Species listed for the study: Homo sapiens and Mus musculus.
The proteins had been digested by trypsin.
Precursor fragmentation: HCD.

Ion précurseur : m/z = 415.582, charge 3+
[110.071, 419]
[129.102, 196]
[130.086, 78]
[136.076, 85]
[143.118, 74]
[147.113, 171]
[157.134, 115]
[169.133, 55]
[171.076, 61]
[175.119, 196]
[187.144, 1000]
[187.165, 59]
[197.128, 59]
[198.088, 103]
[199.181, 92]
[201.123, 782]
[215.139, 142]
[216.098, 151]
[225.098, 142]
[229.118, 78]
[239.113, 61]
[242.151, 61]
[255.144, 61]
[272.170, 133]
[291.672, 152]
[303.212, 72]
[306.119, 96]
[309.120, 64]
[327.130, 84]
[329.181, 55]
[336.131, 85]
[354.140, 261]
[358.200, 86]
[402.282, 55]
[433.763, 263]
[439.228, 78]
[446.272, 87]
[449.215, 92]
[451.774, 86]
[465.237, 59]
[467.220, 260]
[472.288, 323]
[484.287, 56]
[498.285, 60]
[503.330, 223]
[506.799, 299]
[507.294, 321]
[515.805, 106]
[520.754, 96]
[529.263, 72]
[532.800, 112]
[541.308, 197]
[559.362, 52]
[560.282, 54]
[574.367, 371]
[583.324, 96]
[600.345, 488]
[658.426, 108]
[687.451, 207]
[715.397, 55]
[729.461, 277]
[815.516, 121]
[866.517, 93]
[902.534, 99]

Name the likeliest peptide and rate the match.
TLQSQLATVRK (99%)

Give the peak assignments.
  129.102 y1-18
  130.086 y1-17
  147.113 y1
  187.144 a2
  197.128 b2-18
  215.139 b2
  303.212 y2
  329.181 LQS internal
  402.282 y3
  451.774 y8^2
  503.330 y4
  506.799 y9-18^2
  507.294 y9-17^2
  515.805 y9^2
  541.308 b10-17^2
  574.367 y5
  687.451 y6
  815.516 y7
  902.534 y8
Probable second peptide in the scan: HSELINTHAELLRK, 4+, precursor 415.98. Ions: b2 225.098, b3 354.140, y5 658.426, y6 729.461, y7 866.517